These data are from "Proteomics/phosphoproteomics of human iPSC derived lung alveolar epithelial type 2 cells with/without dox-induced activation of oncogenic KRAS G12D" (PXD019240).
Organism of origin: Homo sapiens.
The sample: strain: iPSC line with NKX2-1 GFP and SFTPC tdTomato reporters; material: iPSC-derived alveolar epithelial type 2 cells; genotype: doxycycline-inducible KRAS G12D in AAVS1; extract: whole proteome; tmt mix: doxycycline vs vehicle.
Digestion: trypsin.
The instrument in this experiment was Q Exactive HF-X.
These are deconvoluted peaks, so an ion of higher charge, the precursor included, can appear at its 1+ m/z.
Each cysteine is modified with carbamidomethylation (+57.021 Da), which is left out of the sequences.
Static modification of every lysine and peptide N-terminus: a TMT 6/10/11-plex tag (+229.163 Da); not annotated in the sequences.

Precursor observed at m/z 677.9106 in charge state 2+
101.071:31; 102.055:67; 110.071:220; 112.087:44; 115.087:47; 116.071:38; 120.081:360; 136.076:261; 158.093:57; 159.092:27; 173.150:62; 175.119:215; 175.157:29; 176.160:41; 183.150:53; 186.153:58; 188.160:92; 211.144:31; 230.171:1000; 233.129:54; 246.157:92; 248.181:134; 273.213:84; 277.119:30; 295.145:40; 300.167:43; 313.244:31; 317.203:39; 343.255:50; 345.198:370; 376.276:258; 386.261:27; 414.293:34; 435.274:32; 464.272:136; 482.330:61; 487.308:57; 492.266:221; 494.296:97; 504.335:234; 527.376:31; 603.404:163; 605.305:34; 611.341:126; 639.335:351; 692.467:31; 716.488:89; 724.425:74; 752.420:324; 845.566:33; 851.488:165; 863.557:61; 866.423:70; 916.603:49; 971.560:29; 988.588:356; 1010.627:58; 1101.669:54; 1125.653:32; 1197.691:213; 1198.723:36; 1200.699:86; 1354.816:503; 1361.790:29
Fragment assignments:
y1: 376.276
y2: 504.335
y3: 603.404
y4: 716.488
y5: 863.557
y6: 1010.627
b1: 345.198
b2: 492.266
b3: 639.335
b4: 752.420
b5: 851.488
y2-NH3: 487.308
a1: 317.203
a2: 464.272
a3: 611.341
a4: 724.425
precursor: 1354.816
imm Q: 101.071
imm F: 120.081
tag ion: 230.171
Best match: DFFLVQK, 0.99
Error: +0.3 ppm
Intensity explained: 59%
Cleavages seen: 6 of 6
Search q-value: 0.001
Taxon: Homo sapiens
Precursor neutral mass: 1353.807 Da
Order not shown by the fragments: none